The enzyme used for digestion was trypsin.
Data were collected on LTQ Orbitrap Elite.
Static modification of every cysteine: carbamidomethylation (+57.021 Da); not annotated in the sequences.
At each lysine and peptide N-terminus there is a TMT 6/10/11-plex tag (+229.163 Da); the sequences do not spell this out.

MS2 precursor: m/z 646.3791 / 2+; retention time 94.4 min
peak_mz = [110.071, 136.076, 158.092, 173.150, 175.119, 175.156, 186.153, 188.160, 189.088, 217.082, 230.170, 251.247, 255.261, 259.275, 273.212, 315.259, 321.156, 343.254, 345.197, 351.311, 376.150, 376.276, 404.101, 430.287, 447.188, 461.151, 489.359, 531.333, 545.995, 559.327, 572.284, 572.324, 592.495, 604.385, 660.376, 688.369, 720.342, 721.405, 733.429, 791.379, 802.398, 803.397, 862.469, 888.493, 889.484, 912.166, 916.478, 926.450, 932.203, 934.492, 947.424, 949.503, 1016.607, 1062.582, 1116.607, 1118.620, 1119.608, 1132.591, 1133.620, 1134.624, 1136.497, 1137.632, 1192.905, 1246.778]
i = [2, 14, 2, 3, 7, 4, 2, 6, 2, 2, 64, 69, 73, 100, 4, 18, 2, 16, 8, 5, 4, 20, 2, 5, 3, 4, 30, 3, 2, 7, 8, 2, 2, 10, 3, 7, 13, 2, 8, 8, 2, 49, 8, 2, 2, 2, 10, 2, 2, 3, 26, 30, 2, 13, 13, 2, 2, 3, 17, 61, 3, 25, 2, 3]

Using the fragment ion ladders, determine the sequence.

With a charge of 2+, the precursor at m/z 646.3791 amounts to 1290.744 Da as a neutral molecule.

Start at 19.018 (water plus a proton) and follow the y series from the C-terminus:
y1 376.276: +357.258 = K(+229.16)
y2 489.359: +113.083 = L/I
y3 604.385: +115.026 = D
y4 733.429: +129.044 = E
y5 862.469: +129.040 = E
y6 949.503: +87.034 = S
Last y ion to whole peptide (MH+): 342.25 = L/I with the terminal +229.16

The b ions, taken from the N-terminus, build up from a proton (1.007):
b1 343.254: +342.247 = L/I with the terminal +229.16
b2 430.287: +87.033 = S
b3 559.327: +129.040 = E
b4 688.369: +129.042 = E
b5 803.397: +115.028 = D
b6 916.478: +113.081 = L/I
Subtracting water and the last b ion from MH+: 357.26 = K(+229.16)

Record: peptide ISEEDIK, matched; mass 1290.744 Da, calculated. Telling L from I takes more than these masses.

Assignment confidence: probable
Other contenders: LSEEDLK: unlikely
Labelled peaks under the best match: 376.28 (y1 +K), 489.36 (y2 +I), 604.39 (y3 +D), 733.43 (y4 +E), 862.47 (y5 +E), 949.50 (y6 +S), 343.25 (b1 +I), 430.29 (b2 +S), 559.33 (b3 +E), 688.37 (b4 +E), 803.40 (b5 +D), 916.48 (b6 +I), 315.26 (a1), 531.33 (a3), 660.38 (a4), 461.15 (internal SEED), 230.17 (intact tag)